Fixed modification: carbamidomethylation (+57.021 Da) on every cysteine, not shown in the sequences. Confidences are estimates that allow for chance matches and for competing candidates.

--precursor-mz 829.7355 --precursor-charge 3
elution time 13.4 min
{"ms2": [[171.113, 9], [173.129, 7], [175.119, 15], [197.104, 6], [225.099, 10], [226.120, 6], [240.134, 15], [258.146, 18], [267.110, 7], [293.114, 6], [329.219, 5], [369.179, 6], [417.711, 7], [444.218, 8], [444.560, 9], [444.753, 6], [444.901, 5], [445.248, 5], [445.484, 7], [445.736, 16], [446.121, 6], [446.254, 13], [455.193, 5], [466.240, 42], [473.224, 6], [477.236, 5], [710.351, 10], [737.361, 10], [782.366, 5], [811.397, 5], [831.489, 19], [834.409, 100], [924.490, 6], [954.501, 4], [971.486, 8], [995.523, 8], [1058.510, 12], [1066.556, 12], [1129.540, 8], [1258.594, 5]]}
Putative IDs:
1) VASVSHETIAAYEASHPGVDGYAR [very high]
Modifications: none
Molecular formula: C108H163N31O37
Calculated monoisotopic mass: 2486.1826 Da
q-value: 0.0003
Precursor neutral mass: 2486.185 Da
Stretches of unproven order: V1-A2, V4-E7, G18-D20, G21-A23
Peak identities: 175.119: y1 +R, 466.240: y4 +GYA, 737.361: y7 +GVD, 369.179: y7 2+, 834.409: y8 +P, 417.711: y8 2+, 971.486: y9 +H, 1058.510: y10 +S, 1129.540: y11 +A, 1258.594: y12 +E, 782.366: y15 2+ +AAY, 171.113: b2 +VA, 258.146: b3 +S, 710.351: b7, 811.397: b8 +T, 924.490: b9 +I, 995.523: b10 +A, 1066.556: b11 +A, 477.236: y9-H2O 2+, 240.134: b3-H2O, 197.104: int(SH-CO), 225.099: int(SH), 267.110: int(HE), 293.114: int(YE), 455.193: int(SHET)

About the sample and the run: Protease for the digest: trypsin. Data were collected with HCD fragmentation on Q Exactive.